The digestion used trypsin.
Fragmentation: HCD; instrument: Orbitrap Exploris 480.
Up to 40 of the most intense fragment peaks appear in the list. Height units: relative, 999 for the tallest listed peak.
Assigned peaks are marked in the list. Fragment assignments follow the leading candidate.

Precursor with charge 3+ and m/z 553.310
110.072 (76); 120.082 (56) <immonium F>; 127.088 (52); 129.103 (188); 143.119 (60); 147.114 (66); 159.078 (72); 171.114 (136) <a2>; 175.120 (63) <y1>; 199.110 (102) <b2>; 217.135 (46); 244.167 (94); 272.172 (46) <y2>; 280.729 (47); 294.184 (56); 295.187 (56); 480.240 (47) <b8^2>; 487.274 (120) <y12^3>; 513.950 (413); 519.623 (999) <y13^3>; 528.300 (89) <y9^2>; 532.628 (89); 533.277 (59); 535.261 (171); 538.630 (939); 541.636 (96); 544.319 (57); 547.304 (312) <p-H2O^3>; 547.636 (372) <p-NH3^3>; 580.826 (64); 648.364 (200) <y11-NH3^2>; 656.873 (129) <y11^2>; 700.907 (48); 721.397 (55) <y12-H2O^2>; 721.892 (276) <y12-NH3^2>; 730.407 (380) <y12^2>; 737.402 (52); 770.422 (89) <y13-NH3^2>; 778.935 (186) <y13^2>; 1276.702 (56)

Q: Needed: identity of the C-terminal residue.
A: The residue is arginine (R).

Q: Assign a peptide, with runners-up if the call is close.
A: TPFTRPQMATVRPR
Conf.: 90%